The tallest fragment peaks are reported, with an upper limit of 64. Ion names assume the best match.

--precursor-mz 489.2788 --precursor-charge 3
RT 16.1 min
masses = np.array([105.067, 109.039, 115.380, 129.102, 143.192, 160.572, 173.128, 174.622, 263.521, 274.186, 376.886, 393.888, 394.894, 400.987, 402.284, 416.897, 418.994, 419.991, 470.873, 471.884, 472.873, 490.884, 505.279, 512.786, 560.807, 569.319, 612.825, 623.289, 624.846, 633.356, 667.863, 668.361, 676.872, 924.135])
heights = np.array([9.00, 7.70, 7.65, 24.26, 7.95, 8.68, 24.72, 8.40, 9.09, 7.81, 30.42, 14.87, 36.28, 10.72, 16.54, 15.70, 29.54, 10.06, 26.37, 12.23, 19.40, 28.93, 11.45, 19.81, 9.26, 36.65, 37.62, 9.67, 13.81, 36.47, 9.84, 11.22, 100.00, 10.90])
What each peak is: none made
Best hit: no peptide assigned

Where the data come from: The sample comes from Bacillus atrophaeus ATCC 9372. Recorded for this sample: strain: ATCC 9372; material: spores; extract: SDS-PAGE single band, trypsin digest. Cleavage enzyme: trypsin. Acquisition was done on Q Exactive HF.